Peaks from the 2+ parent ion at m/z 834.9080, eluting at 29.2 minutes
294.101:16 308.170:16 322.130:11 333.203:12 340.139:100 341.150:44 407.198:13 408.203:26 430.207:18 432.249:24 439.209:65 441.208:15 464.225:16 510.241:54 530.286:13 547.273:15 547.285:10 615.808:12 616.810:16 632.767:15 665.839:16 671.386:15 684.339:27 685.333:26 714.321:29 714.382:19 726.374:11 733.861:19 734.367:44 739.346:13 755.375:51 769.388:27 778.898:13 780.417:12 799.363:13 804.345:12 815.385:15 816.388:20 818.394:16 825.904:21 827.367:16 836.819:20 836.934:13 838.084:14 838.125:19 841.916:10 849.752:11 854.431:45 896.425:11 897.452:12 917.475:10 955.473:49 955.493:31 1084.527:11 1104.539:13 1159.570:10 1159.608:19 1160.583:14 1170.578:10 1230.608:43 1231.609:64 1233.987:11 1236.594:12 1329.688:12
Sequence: MAHVAGFTVAHDVSAR [high, 99%]
PTMs: none | Formula: C72H113N23O21S | Calculated mass: 1667.8202 Da | Error: -11.2 ppm | Explained intensity: 54% | Bonds covered: 11 of 15 | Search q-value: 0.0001
Assignments: 432.249: y4; 547.285: y5; 684.339: y6; 755.375: y7; 854.431: y8; 955.493: y9; 1159.570: y11; 1230.608: y12; 615.808: y12^2; 1329.688: y13; 733.861: y14^2; 769.388: y15^2; 340.139: b3; 439.209: b4; 510.241: b5; 714.321: b7; 815.385: b8; 408.203: b8^2; 1084.527: y10-H2O; 322.130: b3-H2O; 896.425: b9-H2O; 1104.539: b11-H2O; 825.904: precursor-H2O^2; 308.170: internal AHV; 1160.583: y11+i; 1231.609: y12+i

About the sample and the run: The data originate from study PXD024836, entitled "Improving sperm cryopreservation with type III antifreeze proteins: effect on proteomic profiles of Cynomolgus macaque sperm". The sample: organism: Macaca fascicularis; material: sperm. The enzyme used for digestion was trypsin. The measurements were made on timsTOF Pro.